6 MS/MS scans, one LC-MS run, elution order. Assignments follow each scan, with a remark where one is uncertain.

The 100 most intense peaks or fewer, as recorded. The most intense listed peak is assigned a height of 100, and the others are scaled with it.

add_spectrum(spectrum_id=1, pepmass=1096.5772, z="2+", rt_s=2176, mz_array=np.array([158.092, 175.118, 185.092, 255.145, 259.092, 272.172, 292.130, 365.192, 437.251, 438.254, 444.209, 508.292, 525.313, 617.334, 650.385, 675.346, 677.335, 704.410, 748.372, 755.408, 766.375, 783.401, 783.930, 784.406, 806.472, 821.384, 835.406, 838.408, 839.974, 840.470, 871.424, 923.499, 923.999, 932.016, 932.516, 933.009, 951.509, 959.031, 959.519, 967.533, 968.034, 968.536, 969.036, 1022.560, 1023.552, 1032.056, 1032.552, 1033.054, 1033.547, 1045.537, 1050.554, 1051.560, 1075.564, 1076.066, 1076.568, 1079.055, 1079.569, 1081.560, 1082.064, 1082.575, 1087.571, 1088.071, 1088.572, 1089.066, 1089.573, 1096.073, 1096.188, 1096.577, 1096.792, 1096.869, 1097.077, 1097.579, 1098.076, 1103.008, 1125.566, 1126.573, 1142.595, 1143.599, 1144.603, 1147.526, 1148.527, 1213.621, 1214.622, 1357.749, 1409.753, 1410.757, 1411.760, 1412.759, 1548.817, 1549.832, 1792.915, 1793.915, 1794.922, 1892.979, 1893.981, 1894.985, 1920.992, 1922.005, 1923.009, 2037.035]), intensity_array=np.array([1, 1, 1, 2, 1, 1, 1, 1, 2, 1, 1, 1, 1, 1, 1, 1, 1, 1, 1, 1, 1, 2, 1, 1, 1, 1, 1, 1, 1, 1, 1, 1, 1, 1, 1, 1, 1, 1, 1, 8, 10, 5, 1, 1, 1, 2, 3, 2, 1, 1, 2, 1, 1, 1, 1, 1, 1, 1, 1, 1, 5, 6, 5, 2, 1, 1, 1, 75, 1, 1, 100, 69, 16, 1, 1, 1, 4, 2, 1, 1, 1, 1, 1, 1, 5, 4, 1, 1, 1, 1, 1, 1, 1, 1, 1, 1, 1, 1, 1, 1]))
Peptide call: EEAPSLRPVAPPISAGGYQPR
Probability correct: 0.99
Matched intensity: 96% | Bonds covered: 14 of 20 | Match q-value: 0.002 | Stretches of unproven order: P4-S5, L6-R7, P8-V9, P12-I13, G16-Y18
Matched peaks:
158.092  y1-NH3
175.118  y1
185.092  PS internal
255.145  y2-NH3
259.092  b2
272.172  y2
292.130  YQ internal
677.335  y6
748.372  y7
755.408  a7
766.375  b7-NH3
783.401  b7
784.406  b7 13C
835.406  y8
839.974  y16++
840.470  y16++ 13C
923.499  y18-NH3++
923.999  y18-NH3++ 13C
932.016  y18++
932.516  y18++ 13C
959.031  y19-NH3++
967.533  y19++
968.034  y19++ 13C
968.536  y19++ 13C2
969.036  y19++ 13C3
1022.560  a10
1023.552  y20-NH3++
1032.056  y20++
1032.552  y20++ 13C
1033.054  y20++ 13C2
1033.547  y20++ 13C3
1045.537  y10
1050.554  b10
1051.560  b10 13C
1087.571  precursor-H2O++
1088.071  precursor-H2O++ 13C
1088.572  precursor-H2O++ 13C2
1089.066  precursor-H2O++ 13C3
1096.577  precursor++
1097.077  precursor++ 13C
1097.579  precursor++ 13C2
1098.076  precursor++ 13C3
1125.566  y11-NH3
1126.573  y11-NH3 13C
1142.595  y11
1143.599  y11 13C
1144.603  y11 13C2
1213.621  y12
1214.622  y12 13C
1357.749  b13
1409.753  y14
1410.757  y14 13C
1411.760  y14 13C2
1412.759  y14 13C3
1548.817  y15-NH3
1549.832  y15-NH3 13C
1792.915  b18
1793.915  b18 13C
1794.922  b18 13C2
1892.979  a19
1893.981  a19 13C
1894.985  a19 13C2
1920.992  b19
1922.005  b19 13C
1923.009  b19 13C2

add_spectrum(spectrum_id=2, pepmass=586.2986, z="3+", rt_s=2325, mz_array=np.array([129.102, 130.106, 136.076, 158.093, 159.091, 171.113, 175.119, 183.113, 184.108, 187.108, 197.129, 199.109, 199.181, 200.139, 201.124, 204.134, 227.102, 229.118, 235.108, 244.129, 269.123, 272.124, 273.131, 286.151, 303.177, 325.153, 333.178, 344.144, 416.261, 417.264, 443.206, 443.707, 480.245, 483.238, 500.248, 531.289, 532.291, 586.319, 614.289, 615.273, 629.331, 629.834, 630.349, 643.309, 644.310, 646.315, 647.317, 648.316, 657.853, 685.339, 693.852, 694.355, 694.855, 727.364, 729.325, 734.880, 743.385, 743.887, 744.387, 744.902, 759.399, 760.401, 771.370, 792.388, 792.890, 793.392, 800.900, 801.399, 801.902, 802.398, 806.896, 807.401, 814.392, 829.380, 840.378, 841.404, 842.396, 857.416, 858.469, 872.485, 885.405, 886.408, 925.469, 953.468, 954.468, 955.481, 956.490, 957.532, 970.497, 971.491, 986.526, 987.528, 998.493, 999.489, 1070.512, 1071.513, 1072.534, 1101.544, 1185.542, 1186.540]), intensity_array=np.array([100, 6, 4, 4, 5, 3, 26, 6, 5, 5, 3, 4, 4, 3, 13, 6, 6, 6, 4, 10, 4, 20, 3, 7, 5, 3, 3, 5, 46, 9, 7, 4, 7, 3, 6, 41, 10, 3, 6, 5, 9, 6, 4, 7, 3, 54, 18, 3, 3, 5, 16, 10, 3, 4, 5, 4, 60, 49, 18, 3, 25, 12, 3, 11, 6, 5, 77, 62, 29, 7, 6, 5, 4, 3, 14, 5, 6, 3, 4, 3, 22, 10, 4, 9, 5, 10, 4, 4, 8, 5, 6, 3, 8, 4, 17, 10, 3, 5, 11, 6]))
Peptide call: (+57.02)-VDVERDNLLDDLQR
Probability correct: 0.90
Matched intensity: 78% | Bonds covered: 13 of 13 | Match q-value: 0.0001 | Stretches of unproven order: none
Matched peaks:
129.102  a1
130.106  a1 13C
158.093  y1-NH3
175.119  y1
201.124  VE-CO internal
229.118  VE internal
244.129  a2
272.124  b2
286.151  y2-NH3
303.177  y2
344.144  DVE internal
416.261  y3
417.264  y3 13C
443.206  b7++
443.707  b7++ 13C
500.248  DVER internal
531.289  y4
532.291  y4 13C
629.331  y10++
629.834  y10++ 13C
646.315  y5
647.317  y5 13C
648.316  y5 13C2
685.339  y11-NH3++
693.852  y11++
694.355  y11++ 13C
694.855  y11++ 13C2
734.880  y12-NH3++
743.385  y12++
743.887  y12++ 13C
744.387  y12++ 13C2
759.399  y6
760.401  y6 13C
771.370  b6
792.388  y13-NH3++
792.890  y13-NH3++ 13C
793.392  y13-NH3++ 13C2
800.900  y13++
801.399  y13++ 13C
801.902  y13++ 13C2
802.398  y13++ 13C3
857.416  a7
872.485  y7
885.405  b7
886.408  b7 13C
970.497  a8
986.526  y8
987.528  y8 13C
998.493  b8
999.489  b8 13C
1101.544  y9

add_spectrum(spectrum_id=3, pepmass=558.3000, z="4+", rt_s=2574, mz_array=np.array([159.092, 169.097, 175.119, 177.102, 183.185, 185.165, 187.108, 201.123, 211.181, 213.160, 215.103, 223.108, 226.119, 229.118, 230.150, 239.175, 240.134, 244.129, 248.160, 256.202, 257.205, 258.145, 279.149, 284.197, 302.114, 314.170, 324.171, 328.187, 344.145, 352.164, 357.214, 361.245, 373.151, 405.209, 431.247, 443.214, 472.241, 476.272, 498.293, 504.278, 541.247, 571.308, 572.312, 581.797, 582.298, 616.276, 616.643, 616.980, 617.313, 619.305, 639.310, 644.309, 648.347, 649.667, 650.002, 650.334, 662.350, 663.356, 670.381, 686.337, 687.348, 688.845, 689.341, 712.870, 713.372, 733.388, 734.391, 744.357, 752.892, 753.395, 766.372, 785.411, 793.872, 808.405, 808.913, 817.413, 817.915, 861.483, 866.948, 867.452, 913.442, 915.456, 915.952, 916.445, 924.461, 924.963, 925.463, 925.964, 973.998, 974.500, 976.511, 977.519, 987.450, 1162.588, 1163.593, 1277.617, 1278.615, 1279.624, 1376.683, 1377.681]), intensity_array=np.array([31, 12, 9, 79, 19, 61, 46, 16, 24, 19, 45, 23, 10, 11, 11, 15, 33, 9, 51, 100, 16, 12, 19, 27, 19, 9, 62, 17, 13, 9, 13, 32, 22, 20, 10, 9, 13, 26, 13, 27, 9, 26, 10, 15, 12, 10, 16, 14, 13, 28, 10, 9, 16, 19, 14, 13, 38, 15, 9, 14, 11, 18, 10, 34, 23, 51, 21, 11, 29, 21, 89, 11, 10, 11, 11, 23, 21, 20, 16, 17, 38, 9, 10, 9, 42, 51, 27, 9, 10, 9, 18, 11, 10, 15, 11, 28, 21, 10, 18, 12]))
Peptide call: (+57.02)-ILVDVEKVDWDKAWDITK
Probability correct: 0.50
Matched peaks:
159.092  immonium W
230.150  y2-H2O
248.160  y2
256.202  a2
257.205  a2 13C
284.197  b2
314.170  VDV internal
328.187  LVD internal
344.145  DVE internal
357.214  VEK internal
361.245  y3
373.151  AWD internal
431.247  y7++
443.214  VDVE internal
472.241  DVEK internal
476.272  y4
498.293  b4
581.797  y9++
582.298  y9++ 13C
616.643  y15+++
616.980  y15+++ 13C
617.313  y15+++ 13C2
639.310  y10++
649.667  y16+++
650.002  y16+++ 13C
650.334  y16+++ 13C2
662.350  y5
663.356  y5 13C
688.845  y11++
689.341  y11++ 13C
733.388  y6
734.391  y6 13C
752.892  y12++
753.395  y12++ 13C
808.405  y13-H2O++
808.913  y13-H2O++ 13C
817.413  y13++
817.915  y13++ 13C
861.483  y7
866.948  y14++
867.452  y14++ 13C
915.456  y15-H2O++
915.952  y15-H2O++ 13C
916.445  y15-H2O++ 13C2
924.461  y15++
924.963  y15++ 13C
925.463  y15++ 13C2
925.964  y15++ 13C3
973.998  y16++
974.500  y16++ 13C
976.511  y8
977.519  y8 13C
1162.588  y9
1163.593  y9 13C
1277.617  y10
1278.615  y10 13C
1279.624  y10 13C2
1376.683  y11
1377.681  y11 13C

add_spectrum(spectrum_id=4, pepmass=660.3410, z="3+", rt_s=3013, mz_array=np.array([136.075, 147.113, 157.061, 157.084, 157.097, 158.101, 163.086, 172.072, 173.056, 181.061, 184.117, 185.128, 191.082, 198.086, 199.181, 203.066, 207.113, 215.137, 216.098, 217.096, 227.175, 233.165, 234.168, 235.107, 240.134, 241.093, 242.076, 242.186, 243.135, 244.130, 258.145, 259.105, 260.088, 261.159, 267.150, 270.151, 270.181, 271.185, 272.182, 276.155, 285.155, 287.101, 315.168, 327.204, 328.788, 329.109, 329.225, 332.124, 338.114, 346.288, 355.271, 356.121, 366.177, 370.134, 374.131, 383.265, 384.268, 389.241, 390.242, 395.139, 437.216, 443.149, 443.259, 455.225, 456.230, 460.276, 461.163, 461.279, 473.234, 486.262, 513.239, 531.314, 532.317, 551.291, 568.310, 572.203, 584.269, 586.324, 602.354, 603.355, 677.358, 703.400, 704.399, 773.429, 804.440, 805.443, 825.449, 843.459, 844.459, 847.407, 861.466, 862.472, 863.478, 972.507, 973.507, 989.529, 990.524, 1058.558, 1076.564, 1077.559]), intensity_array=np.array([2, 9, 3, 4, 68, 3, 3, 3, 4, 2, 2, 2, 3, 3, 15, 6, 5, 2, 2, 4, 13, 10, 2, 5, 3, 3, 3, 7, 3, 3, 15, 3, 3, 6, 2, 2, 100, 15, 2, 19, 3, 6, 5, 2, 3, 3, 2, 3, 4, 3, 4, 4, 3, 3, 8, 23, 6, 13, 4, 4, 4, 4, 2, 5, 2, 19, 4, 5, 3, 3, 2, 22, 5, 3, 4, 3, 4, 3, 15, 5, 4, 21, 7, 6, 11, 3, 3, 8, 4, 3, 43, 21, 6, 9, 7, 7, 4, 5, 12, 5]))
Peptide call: (+43.01)-LLLFSDGNSQGTTAAAIEK
Probability correct: 0.90
Matched intensity: 84% | Bonds covered: 14 of 18 | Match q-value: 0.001 | Stretches of unproven order: F4-N8
Matched peaks:
147.113  y1
157.097  b1
158.101  b1 13C
172.072  GN internal
173.056  DG internal
185.128  AI internal
198.086  SQ-H2O internal
199.181  LL-CO internal
203.066  SD internal
207.113  FS-CO internal
215.137  IE-CO internal
216.098  SQ internal
217.096  FS-H2O internal
227.175  LL internal
233.165  LF-CO internal
234.168  LF-CO internal 13C
235.107  FS internal
241.093  GNS-H2O internal
242.076  SDG-H2O internal
242.186  a2
243.135  IE internal
244.130  TAA internal
258.145  y2-H2O
259.105  GNS internal
260.088  SDG internal
261.159  LF internal
270.181  b2
271.185  b2 13C
276.155  y2
287.101  DGN internal
315.168  TAAA internal
327.204  AAAI internal
355.271  a3
374.131  SDGN internal
383.265  b3
384.268  b3 13C
389.241  y3
390.242  y3 13C
460.276  y4
461.279  LLFS internal
486.262  y10-H2O++
531.314  y5
532.317  y5 13C
602.354  y6
603.355  y6 13C
703.400  y7
704.399  y7 13C
804.440  y8
805.443  y8 13C
843.459  y9-H2O
844.459  y9-H2O 13C
861.466  y9
862.472  y9 13C
863.478  y9 13C2
972.507  y10-NH3
973.507  y10-NH3 13C
989.529  y10
990.524  y10 13C
1058.558  y11-H2O
1076.564  y11
1077.559  y11 13C

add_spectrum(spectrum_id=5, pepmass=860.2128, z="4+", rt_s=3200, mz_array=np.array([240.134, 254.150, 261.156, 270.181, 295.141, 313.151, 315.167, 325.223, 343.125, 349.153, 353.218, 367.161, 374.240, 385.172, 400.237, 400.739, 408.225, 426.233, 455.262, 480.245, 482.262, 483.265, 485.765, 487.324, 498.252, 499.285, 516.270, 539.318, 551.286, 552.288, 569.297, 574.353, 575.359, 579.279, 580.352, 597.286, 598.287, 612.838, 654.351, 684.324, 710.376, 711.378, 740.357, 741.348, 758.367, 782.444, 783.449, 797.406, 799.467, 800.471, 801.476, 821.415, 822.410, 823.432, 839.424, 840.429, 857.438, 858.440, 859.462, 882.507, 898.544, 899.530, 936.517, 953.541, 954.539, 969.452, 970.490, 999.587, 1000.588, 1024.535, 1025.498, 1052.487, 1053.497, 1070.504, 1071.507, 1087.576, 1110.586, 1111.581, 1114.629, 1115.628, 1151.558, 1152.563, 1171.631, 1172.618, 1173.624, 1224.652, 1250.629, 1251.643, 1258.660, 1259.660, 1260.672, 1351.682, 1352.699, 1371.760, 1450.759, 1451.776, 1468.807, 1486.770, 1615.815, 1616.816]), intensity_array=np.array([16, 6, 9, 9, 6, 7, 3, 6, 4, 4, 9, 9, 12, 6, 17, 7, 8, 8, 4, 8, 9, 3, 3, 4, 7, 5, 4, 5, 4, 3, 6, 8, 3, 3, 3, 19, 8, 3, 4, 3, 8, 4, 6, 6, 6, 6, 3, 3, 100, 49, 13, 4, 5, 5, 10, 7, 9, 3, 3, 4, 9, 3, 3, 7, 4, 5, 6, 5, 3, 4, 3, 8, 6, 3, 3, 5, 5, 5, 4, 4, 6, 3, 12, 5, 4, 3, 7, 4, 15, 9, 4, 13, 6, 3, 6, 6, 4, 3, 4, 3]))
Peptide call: EATTLANGVLASLNLPAAIEDISGDTVPQSILNK isolated at M+2
Probability correct: 0.95
Matched intensity: 70% | Bonds covered: 17 of 33 | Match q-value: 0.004 | Stretches of unproven order: E1-L5, A6-G8, L10-L15, P16-I19, P28-Q29, N33-K34
Matched peaks:
240.134  PAA internal
261.156  y2
270.181  GVL internal
295.141  PQS-H2O internal
313.151  PQS internal
315.167  SLN internal
353.218  LPAA internal
374.240  y3
385.172  b4-H2O
400.237  y7++
400.739  y7++ 13C
426.233  TVPQ internal
482.262  PAAIE internal
483.265  PAAIE internal 13C
487.324  y4
498.252  b5-H2O
516.270  b5
539.318  PQSIL internal
569.297  b6-H2O
574.353  y5
575.359  y5 13C
597.286  PAAIED internal
598.287  PAAIED internal 13C
684.324  b7-NH3
740.357  b8-H2O
741.348  b8-NH3
758.367  b8
782.444  y7-NH3
783.449  y7-NH3 13C
799.467  y7
800.471  y7 13C
801.476  y7 13C2
839.424  b9-H2O
840.429  b9-H2O 13C
857.438  b9
858.440  b9 13C
898.544  y8
999.587  y9
1000.588  y9 13C
1024.535  b11-NH3
1110.586  b12-H2O
1111.581  b12-H2O 13C
1114.629  y10
1115.628  y10 13C
1171.631  y11
1224.652  b13-NH3
1258.660  y12
1259.660  y12 13C
1260.672  y12 13C2
1371.760  y13
1451.776  b15-NH3
1468.807  b15
1486.770  y14
1615.815  y15
1616.816  y15 13C

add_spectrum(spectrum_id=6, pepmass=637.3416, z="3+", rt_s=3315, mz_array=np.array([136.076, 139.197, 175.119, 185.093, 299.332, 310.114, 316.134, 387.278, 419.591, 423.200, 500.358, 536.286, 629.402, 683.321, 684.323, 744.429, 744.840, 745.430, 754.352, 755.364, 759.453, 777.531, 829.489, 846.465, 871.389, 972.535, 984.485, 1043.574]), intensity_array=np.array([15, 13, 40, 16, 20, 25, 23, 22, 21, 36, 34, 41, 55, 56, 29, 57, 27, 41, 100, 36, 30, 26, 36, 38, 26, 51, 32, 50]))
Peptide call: (+43.01)-EHLLM(+15.99)ALADLDELLVR
Probability correct: 0.90
Matched intensity: 64% | Bonds covered: 12 of 15 | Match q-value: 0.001 | Stretches of unproven order: E1-H2, D9-L10, L14-V15
Matched peaks:
175.119  y1
310.114  b2
387.278  y3
423.200  b3
500.358  y4
536.286  b4
629.402  y5
683.321  b5
684.323  b5 13C
744.429  y6
745.430  y6 13C
754.352  b6
972.535  y8
1043.574  y9

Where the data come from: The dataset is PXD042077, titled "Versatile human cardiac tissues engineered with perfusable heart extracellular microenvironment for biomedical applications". The analysed material came from Sus scrofa domesticus. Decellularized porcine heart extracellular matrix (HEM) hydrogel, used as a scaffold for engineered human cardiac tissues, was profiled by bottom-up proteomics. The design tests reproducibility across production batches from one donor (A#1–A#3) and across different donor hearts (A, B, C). The digestion used trypsin. Fragmentation: HCD; instrument: Q Exactive HF.